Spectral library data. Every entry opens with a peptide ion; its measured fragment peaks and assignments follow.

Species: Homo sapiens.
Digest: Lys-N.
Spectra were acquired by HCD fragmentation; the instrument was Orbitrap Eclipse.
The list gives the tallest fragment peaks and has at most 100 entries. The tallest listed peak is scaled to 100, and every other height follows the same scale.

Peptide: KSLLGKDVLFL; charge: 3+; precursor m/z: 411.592
120.070	4	?
120.081	100	Imm-F
129.102	24	?
132.102	55	y1
182.314	2	?
185.164	3	?
187.108	4	DV-CO internal
197.165	4	?
198.123	3	b2-H2O
215.102	3	DV internal
216.135	4	b2
229.013	3	?
229.038	5	?
233.164	5	?
279.171	8	y2
289.093	2	?
299.209	4	LGK internal
311.208	3	b3-H2O
329.219	4	b3
400.217	3	GKDV internal
407.264	7	?
414.236	3	LGKD internal
414.309	3	a4
421.260	7	b8^2+
428.269	5	?
442.301	7	b4
445.257	2	?
455.291	4	?
463.803	21	?
480.799	7	?
485.310	3	?
513.301	6	?
515.332	2	?
537.339	6	?
598.386	3	?
627.416	6	b6
632.371	3	?
713.421	3	?
724.423	2	?
728.439	3	?
742.448	7	b7
774.492	3	?
798.499	3	?
813.518	3	a8
841.513	4	b8
842.525	4	?
856.524	2	?
954.584	5	b9
988.593	4	?
1244.070	3	?
Chance of being right: 99%